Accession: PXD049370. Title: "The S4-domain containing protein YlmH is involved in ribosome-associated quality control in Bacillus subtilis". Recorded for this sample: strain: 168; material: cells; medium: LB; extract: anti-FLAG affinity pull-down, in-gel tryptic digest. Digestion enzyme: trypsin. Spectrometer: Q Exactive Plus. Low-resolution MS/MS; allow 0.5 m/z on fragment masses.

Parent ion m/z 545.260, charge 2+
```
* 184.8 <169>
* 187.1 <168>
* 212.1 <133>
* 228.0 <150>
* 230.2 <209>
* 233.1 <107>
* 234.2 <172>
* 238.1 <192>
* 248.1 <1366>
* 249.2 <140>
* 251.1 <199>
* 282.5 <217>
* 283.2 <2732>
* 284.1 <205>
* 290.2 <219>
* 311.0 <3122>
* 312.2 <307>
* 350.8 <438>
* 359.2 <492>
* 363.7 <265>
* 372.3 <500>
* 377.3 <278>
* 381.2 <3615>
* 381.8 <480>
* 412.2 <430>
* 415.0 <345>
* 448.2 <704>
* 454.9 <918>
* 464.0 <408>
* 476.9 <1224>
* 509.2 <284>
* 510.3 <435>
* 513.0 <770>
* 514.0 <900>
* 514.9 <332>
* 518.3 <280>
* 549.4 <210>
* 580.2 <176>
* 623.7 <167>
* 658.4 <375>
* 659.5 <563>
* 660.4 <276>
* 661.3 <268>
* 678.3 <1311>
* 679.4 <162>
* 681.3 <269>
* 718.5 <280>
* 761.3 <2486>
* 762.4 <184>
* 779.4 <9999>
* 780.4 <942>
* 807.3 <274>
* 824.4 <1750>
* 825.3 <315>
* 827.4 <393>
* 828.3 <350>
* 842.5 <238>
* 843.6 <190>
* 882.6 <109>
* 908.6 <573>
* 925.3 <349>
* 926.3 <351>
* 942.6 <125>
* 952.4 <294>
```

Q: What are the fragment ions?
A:
- y2 +TK, 248.1
- y3 +E, 377.3
- y4 +A, 448.2
- y6 +ET, 678.3
- y7 +T, 779.4
- b2 +YF, 311.0
- b3 +T, 412.2
- y2-H2O, 230.2
- y3-H2O, 359.2
- y7-H2O, 761.3
- y7-H2O 2+, 381.2
- y8-H2O 2+, 454.9
- b7-H2O, 824.4
- b8-H2O, 925.3
- a2, 283.2
- y6 isotope, 679.4
- y7 isotope, 780.4
- b7-H2O isotope, 825.3

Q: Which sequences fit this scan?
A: YFTETAETK
Probability correct: 99%

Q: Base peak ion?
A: Peak at m/z 779.4, assigned y7: the last 7 residues (TETAETK), charge 1+.

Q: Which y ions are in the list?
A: y2, y3, y4, y6 and y7.

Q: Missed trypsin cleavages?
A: No site was missed.